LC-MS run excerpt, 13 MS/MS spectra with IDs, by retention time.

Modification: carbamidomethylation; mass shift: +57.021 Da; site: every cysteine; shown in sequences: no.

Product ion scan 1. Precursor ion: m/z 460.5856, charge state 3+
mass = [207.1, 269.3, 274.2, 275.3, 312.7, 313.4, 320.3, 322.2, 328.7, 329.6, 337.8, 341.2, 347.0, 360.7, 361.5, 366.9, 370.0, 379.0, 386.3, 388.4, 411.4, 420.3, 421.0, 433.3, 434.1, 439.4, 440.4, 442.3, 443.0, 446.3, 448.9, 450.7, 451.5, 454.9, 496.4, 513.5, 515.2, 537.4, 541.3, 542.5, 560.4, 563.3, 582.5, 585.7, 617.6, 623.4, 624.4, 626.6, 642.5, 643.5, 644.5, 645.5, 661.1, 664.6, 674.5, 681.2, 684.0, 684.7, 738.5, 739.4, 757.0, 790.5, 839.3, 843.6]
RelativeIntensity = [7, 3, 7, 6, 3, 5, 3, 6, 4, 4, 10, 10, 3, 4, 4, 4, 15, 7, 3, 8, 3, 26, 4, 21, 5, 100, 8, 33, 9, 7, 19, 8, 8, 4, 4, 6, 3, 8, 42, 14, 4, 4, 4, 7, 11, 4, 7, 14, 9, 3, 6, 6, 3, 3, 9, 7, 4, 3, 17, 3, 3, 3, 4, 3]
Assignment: RATLVTGGSSM(+15.99)RK
Confidence: 0.99
Modifications: oxidation on M11; Share of listed intensity explained: 38%; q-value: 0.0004; Taxon: Acetobacterium wieringae; Order taken from the database: R1-L4, S10-R12
Annotated peaks:
537.4  y4
624.4  y5 +S
738.5  y7 +GG
420.3  y8 2+ +T
442.3  b4
541.3  b5 +V
642.5  b6 +T
843.6  b9 +GGS
617.6  b12 2+ +SM(+15.99)R
433.3  y3-NH3
341.2  y6 2+ or b7-H2O 2+
370.0  y7 2+ or b8-H2O 2+
542.5  b5 isotope
643.5  b6 isotope
739.4  y7 isotope

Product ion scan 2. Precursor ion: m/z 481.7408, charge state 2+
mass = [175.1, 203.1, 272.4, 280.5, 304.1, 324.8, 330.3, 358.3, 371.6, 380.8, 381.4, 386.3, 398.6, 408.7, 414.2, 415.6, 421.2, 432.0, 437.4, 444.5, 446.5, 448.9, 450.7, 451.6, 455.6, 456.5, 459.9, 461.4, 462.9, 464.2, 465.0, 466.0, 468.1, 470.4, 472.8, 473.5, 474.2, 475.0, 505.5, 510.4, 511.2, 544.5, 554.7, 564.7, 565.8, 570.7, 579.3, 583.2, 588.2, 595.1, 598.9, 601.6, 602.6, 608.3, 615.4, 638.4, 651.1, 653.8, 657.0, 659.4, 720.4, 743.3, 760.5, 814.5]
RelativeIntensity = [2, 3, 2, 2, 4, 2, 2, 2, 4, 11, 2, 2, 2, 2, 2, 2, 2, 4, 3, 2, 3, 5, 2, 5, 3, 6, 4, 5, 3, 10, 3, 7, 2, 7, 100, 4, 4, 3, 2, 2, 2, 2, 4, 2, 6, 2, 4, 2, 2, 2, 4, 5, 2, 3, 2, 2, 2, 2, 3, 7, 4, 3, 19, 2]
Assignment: AMTGINGGNK
Confidence: 0.98
Modifications: none; Share of listed intensity explained: 49%; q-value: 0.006; Taxon: Acetobacterium wieringae; Order taken from the database: A1-M2, G4-I5, N6-K10
Annotated peaks:
659.4  y7
760.5  y8 +T
380.8  y8 2+
203.1  b2 +AM
304.1  b3 +T
474.2  b5 +GI
743.3  y8-NH3
175.1  a2
472.8  prec-H2O 2+

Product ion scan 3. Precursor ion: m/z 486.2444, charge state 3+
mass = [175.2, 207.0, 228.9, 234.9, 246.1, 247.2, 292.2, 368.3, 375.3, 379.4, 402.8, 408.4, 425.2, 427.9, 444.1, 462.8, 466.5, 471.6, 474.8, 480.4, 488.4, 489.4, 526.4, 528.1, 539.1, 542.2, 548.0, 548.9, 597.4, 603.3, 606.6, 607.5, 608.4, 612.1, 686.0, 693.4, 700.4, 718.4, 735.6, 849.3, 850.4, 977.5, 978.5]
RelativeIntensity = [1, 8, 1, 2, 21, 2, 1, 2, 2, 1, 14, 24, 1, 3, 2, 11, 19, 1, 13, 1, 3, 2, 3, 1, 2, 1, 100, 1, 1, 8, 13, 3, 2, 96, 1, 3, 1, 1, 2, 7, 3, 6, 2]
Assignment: AYKYGRDDIEAR
Confidence: 0.99
Modifications: none; Share of listed intensity explained: 79%; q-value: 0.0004; Taxon: Anaerotignum neopropionicum; Order taken from the database: G5-R6, I9-E10, A11-R12
Annotated peaks:
246.1  y2 +AR
488.4  y4 +IE
603.3  y5 +D
718.4  y6 +D
466.5  y8 2+ +GR
548.0  y9 2+ +Y
612.1  y10 2+ +K
408.4  y10 3+
693.4  y11 2+ +Y
462.8  y11 3+
526.4  b4
427.9  b7 2+ +GRD
606.6  b10 2+ +DIE
207.0  a2

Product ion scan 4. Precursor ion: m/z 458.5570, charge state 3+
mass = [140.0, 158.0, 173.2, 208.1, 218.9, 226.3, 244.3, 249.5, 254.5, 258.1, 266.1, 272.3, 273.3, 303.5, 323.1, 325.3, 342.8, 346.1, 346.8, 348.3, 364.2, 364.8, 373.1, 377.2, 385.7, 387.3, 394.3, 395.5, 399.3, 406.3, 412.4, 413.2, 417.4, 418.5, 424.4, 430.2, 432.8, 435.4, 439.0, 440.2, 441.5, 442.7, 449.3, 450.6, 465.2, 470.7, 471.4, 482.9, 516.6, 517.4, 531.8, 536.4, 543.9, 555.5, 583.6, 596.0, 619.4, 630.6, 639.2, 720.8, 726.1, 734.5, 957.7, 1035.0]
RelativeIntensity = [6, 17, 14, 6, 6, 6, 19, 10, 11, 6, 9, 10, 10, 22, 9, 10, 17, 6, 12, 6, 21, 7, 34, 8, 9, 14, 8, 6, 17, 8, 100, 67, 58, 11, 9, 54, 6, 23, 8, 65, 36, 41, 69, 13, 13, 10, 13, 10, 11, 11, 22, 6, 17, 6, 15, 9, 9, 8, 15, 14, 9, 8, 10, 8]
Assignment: DGHYTGNLVNGAR
Confidence: 0.90
Modifications: none; Share of listed intensity explained: 21%; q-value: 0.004; Taxon: Anaerotignum neopropionicum; Order taken from the database: D1-G2, H3-N7, G11-R13
Annotated peaks:
303.5  y3 +GAR
417.4  y4 +N
516.6  y5 +V
173.2  b2 +DG
373.1  b7 2+
430.2  b8 2+ +L
957.7  b9 +V
536.4  b10 2+ +N
399.3  y4-H2O
418.5  y4 isotope

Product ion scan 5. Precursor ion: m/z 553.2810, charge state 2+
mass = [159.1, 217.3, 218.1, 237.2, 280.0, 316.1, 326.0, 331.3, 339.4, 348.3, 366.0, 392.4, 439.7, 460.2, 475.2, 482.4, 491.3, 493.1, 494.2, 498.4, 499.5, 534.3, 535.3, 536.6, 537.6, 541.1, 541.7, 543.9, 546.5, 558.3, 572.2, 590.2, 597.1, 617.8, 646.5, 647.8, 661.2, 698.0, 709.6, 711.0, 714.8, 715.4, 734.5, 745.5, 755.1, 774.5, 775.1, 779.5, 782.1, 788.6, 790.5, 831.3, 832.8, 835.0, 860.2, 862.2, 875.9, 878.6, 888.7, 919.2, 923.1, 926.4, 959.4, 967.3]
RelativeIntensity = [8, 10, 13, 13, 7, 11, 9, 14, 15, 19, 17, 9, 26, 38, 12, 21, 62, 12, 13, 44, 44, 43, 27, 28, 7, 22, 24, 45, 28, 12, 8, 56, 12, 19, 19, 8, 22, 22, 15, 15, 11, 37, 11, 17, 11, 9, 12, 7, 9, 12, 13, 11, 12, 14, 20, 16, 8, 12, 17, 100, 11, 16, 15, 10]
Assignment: SVEEAVCIAK
Confidence: 0.99
Modifications: only the fixed ones; Share of listed intensity explained: 34%; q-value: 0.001; Taxon: Anaerotignum neopropionicum; Order taken from the database: S1-V2
Annotated peaks:
218.1  y2 +AK
491.3  y4 +CI
590.2  y5 +V
661.2  y6 +A
790.5  y7 +E
919.2  y8 +E
460.2  y8 2+
316.1  b3 +SVE
775.1  b7
959.4  b9 +IA
572.2  y5-H2O
597.1  b6-H2O
159.1  a2
331.3  y3 or y6 2+
543.9  prec-H2O 2+

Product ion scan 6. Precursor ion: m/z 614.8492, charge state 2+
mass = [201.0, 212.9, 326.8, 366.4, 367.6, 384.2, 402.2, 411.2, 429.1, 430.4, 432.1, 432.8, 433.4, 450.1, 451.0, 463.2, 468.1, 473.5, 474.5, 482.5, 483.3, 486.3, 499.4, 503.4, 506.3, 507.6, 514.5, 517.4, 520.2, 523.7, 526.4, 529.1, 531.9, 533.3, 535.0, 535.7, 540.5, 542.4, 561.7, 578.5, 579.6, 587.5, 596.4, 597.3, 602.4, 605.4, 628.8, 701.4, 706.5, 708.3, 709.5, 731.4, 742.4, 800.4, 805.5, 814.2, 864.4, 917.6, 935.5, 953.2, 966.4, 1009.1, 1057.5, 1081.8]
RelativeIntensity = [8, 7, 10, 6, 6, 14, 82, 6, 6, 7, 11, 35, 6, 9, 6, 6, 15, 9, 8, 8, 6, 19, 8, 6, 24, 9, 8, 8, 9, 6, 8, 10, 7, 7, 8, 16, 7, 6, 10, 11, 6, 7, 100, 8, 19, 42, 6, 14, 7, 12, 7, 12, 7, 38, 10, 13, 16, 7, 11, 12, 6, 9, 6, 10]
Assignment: NSGGIVVVQVEK
Confidence: 0.99
Modifications: none; Share of listed intensity explained: 19%; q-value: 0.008; Taxon: Anaerotignum neopropionicum; Order taken from the database: N1-S2, G3-I5, Q9-K12
Annotated peaks:
503.4  y4
602.4  y5 +V
701.4  y6 +V
800.4  y7 +V
514.5  y10 2+ +GGI
429.1  b5
411.2  b5-H2O
708.3  b8-H2O
935.5  b10-H2O
605.4  prec-H2O 2+

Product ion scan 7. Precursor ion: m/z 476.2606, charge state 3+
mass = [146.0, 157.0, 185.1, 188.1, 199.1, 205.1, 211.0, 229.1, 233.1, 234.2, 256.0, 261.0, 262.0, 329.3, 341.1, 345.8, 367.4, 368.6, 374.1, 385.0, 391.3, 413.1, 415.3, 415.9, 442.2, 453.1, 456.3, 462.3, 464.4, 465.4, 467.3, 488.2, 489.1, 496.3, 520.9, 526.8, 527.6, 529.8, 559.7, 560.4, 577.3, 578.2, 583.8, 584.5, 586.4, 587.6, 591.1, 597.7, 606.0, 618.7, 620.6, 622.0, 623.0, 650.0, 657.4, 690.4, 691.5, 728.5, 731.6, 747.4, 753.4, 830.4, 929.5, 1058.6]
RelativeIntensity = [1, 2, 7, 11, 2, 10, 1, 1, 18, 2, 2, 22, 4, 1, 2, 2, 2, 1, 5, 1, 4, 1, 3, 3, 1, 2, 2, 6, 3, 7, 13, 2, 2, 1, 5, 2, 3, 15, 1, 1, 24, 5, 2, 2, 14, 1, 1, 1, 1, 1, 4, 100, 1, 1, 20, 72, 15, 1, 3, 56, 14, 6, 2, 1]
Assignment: LAALEVPDEVKDK
Confidence: 0.90
Modifications: none; Share of listed intensity explained: 40%; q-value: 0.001; Taxon: Acetobacterium wieringae; Order taken from the database: P7-K13
Annotated peaks:
830.4  y7
415.9  y7 2+
929.5  y8 +V
465.4  y8 2+
529.8  y9 2+ +E
586.4  y10 2+ +L
391.3  y10 3+
622.0  y11 2+ +A
657.4  y12 2+ +A
185.1  b2 +LA
256.0  b3 +A
456.3  y8-H2O 2+
520.9  y9-H2O 2+
577.3  y10-H2O 2+

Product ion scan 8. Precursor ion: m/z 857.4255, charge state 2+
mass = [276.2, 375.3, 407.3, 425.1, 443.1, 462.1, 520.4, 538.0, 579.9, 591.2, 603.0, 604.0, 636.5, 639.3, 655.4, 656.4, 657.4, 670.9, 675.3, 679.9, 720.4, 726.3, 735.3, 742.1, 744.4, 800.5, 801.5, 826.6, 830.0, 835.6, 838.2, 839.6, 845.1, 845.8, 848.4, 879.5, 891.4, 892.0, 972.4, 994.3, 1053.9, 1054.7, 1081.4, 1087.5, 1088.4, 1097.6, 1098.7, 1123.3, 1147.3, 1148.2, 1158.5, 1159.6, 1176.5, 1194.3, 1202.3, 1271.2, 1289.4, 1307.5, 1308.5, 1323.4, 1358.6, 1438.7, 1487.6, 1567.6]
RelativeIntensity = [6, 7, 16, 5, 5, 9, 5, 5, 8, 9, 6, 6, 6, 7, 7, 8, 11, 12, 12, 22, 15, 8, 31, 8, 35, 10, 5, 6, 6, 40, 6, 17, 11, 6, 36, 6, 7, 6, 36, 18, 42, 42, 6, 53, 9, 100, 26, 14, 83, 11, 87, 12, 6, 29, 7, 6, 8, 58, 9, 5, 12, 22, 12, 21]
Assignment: LIESIADHDEAIMEK
Confidence: 0.99
Modifications: none; Share of listed intensity explained: 55%; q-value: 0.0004; Taxon: Acetobacterium wieringae; Order taken from the database: none
Annotated peaks:
276.2  y2 +EK
407.3  y3 +M
520.4  y4 +I
591.2  y5 +A
720.4  y6 +E
835.6  y7 +D
972.4  y8 +H
1087.5  y9 +D
1158.5  y10 +A
579.9  y10 2+
636.5  y11 2+ +I
1358.6  y12 +S
679.9  y12 2+
1487.6  y13 +E
744.4  y13 2+
443.1  b4
879.5  b8
994.3  b9 +D
1123.3  b10 +E
1307.5  b12 +AI
1438.7  b13 +M
1567.6  b14 +E
670.9  y12-H2O 2+
735.3  y13-H2O 2+
425.1  b4-H2O
1176.5  b11-H2O
1289.4  b12-H2O
848.4  prec-H2O 2+
1088.4  y9 isotope
1159.6  y10 isotope
1308.5  b12 isotope

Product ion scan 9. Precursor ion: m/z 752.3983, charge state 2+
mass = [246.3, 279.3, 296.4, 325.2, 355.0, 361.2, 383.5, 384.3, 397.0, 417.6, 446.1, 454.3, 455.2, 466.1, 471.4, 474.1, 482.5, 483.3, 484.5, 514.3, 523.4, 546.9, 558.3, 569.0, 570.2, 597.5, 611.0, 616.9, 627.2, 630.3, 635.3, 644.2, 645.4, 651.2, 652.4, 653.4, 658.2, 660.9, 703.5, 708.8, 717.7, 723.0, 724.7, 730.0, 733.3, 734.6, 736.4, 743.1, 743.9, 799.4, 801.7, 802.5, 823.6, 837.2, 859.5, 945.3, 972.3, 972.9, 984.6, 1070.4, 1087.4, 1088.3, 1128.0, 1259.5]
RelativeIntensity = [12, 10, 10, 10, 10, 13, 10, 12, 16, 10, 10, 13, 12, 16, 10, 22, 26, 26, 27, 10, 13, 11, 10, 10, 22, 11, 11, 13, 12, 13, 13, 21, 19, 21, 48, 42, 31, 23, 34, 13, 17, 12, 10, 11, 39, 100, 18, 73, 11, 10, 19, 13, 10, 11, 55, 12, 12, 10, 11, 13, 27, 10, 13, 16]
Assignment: IMTADLGVNSNQLK
Confidence: 0.90
Modifications: none; Share of listed intensity explained: 17%; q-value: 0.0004; Order taken from the database: I1-M2, T3-L6, G7-V8, N9-K14
Annotated peaks:
703.5  y6
859.5  y8 +GV
630.3  y12 2+
514.3  b5-H2O
627.2  b6-H2O
984.6  b10-H2O
743.1  prec-H2O 2+

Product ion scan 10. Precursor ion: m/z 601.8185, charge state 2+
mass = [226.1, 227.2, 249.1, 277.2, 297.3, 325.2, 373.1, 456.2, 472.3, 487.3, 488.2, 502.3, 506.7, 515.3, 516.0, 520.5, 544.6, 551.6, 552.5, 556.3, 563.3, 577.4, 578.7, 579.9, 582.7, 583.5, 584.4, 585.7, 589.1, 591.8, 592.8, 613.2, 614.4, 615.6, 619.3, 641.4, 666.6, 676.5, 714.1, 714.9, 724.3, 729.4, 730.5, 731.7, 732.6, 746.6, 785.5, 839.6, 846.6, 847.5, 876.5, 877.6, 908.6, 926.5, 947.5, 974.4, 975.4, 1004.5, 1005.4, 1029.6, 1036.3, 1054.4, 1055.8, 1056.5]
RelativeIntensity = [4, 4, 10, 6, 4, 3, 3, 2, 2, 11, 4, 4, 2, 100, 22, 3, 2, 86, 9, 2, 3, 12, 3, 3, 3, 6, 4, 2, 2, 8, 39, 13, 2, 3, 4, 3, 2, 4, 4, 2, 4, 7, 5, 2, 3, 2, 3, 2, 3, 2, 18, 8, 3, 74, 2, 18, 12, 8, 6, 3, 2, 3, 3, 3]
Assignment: YLSDYTTLVK
Confidence: 0.95
Modifications: none; Share of listed intensity explained: 23%; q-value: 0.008; Taxon: Anaerotignum neopropionicum; Order taken from the database: Y1-L2, S3-V9
Annotated peaks:
926.5  y8
277.2  b2 +YL
1056.5  b9
908.6  y8-H2O
249.1  a2
592.8  prec-H2O 2+

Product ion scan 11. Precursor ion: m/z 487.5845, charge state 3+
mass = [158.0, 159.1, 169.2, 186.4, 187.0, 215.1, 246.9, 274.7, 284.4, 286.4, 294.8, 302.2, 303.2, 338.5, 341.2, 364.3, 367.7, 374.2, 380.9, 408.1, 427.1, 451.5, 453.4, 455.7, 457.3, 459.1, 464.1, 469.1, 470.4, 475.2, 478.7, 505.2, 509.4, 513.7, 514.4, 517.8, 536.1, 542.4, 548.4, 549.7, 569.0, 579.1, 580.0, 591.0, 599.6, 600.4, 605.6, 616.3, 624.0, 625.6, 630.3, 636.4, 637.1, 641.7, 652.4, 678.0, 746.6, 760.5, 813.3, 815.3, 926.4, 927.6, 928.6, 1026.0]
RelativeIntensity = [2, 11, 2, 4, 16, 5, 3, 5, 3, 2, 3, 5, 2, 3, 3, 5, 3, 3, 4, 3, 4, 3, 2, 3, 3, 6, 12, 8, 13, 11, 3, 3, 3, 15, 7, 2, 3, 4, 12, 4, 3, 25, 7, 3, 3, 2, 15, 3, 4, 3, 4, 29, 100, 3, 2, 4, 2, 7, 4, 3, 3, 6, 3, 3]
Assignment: VDVLDGQEGPLYR
Confidence: 0.99
Modifications: none; Share of listed intensity explained: 14%; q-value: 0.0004; Taxon: Anaerotignum neopropionicum; Order taken from the database: V1-D2, V3-L4, G6-Q7, P10-R13
Annotated peaks:
548.4  y4
605.6  y5 +G
367.7  y6 2+ +E
517.8  y9 2+ +DGQ
624.0  y11 2+ +VL
215.1  b2 +VD
542.4  b5 +VLD
187.0  a2

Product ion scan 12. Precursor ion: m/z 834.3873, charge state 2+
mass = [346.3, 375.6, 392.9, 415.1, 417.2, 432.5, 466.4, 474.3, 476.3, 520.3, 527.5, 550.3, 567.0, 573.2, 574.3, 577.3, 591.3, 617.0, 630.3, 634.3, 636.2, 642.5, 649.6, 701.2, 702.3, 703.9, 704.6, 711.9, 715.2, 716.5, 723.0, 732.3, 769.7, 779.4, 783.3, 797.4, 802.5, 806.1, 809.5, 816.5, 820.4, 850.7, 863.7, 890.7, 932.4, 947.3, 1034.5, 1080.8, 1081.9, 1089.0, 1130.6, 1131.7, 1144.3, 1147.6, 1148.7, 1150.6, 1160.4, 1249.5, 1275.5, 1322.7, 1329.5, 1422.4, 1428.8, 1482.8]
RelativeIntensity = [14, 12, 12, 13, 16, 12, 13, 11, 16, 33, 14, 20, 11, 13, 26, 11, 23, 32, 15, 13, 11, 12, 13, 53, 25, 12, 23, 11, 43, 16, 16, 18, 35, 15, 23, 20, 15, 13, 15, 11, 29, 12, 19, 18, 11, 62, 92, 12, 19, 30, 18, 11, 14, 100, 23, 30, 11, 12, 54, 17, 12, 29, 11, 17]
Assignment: NMFGALSGDAIASEER
Confidence: 0.99
Modifications: none; Share of listed intensity explained: 34%; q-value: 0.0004; Taxon: Anaerotignum neopropionicum; Order taken from the database: N1-M2, G4-A5, D9-I11, S13-R16
Annotated peaks:
520.3  y4
591.3  y5 +A
890.7  y8 +DAI
947.3  y9 +G
474.3  y9 2+
1034.5  y10 +S
1147.6  y11 +L
1275.5  y13 +GA
711.9  y14 2+ +F
634.3  b6
573.2  y5-H2O
574.3  y5-NH3 or y11 2+
1130.6  b12-H2O or y11-NH3

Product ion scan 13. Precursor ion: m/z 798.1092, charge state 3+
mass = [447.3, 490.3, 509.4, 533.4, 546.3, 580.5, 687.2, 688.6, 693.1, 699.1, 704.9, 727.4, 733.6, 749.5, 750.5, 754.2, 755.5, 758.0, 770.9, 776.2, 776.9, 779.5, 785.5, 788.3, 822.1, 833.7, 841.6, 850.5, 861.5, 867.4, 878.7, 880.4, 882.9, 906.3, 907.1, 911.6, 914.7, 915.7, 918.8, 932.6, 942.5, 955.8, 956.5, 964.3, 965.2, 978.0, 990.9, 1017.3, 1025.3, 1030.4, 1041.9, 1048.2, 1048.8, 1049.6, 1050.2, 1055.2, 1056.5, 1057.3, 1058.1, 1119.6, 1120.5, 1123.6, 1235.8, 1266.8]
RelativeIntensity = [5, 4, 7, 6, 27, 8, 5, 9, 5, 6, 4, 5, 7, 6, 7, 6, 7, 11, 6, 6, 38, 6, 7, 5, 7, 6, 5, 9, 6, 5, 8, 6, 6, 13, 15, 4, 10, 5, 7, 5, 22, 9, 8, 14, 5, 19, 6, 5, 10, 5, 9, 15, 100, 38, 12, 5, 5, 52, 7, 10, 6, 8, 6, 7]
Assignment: GILGANGIVGAGHNIAVGAGLAAQYK
Confidence: 0.90
Modifications: none; Share of listed intensity explained: 28%; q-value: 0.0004; Order taken from the database: G1-L3, G4-I15, A16-V17, G18-A19, A23-K26
Annotated peaks:
580.5  y5
750.5  y7 +GL
878.7  y9 +GA
1048.8  y11 +AV
1055.2  y23 2+
758.0  b17 2+
822.1  b19 2+ +GA
850.5  b20 2+ +G
907.1  b21 2+ +L
942.5  b22 2+ +A
733.6  y7-NH3

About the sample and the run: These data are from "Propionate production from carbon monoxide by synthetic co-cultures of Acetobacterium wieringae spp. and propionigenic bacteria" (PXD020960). Species listed for the study: Acetobacterium wieringae and Anaerotignum neopropionicum DSM 3847. The study asks how a synthetic co-culture of the carboxydotrophic acetogen Acetobacterium wieringae strain JM and the propionigenic Anaerotignum neopropionicum converts carbon monoxide into propionate. Co-cultures grown on CO with acetate were sampled for proteomics at the acetogenic phase (day 4) and at later propionigenic phases (days 11 and 15); gel lanes were cut into slices and measured separately. The digestion used trypsin. Instrument used: LTQ Orbitrap. Fragmentation used: CID. The fragment scans are low resolution (about ±0.5 m/z).